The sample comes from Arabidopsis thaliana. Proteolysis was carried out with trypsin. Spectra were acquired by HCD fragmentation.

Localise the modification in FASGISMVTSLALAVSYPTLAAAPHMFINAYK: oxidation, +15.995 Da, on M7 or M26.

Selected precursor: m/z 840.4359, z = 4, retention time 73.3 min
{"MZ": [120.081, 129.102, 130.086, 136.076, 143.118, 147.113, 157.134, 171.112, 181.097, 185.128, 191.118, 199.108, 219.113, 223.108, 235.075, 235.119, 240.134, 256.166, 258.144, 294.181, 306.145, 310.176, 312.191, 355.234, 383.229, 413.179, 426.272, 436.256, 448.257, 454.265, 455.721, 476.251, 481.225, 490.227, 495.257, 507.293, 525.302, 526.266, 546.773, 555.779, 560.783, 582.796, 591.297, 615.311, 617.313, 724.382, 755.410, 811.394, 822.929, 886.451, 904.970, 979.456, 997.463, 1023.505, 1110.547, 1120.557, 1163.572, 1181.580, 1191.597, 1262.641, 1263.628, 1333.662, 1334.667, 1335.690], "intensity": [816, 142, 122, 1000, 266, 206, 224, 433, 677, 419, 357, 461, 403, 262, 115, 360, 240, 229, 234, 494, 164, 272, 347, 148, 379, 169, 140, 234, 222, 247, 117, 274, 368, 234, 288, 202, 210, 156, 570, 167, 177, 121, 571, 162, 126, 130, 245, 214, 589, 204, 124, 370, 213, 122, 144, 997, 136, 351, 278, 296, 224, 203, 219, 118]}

With the modification at M7, the peptide reads FASGISM(ox)VTSLALAVSYPTLAAAPHMFINAYK. With the modification on M7 there is a fit to y15²⁺ at 822.929, y9 at 1120.557 and b12 at 1181.580; with it on M26 there is not.

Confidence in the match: 99%
Peak labels:
y1 +K	147.11
y2 +Y	310.18
y4 +NA	495.26
y6 +FI	755.41
y7 +M	886.45
y8 +H	1023.51
y9 +P	1120.56
y9²⁺	560.78
y10 +A	1191.60
y11 +A	1262.64
y12 +A	1333.66
y15²⁺ +PTL	822.93
b2 +FA	219.11
b3 +S	306.15
b5 +GI	476.25
b10	997.46
b11 +L	1110.55
b12 +A	1181.58
y1-H2O	129.10
y1-NH3	130.09
b10-H2O	979.46
b12-H2O	1163.57
a2	191.12
a5	448.26
internal-GI-CO	143.12
internal-LA-CO	157.13
internal-GI	171.11
internal-PT-H2O	181.10
internal-LA	185.13
internal-PT	199.11
internal-SM(ox)	235.08
internal-PH	235.12
internal-AAP	240.13
internal-ALA	256.17
internal-SGI	258.14
internal-PTL-H2O	294.18
internal-PTL	312.19
internal-ALAV	355.23
internal-PTLA	383.23
internal-PTLAA	454.27
internal-PTLAAA	525.30
Imm-F	120.08
Imm-Y	136.08
y12 isotope	1334.67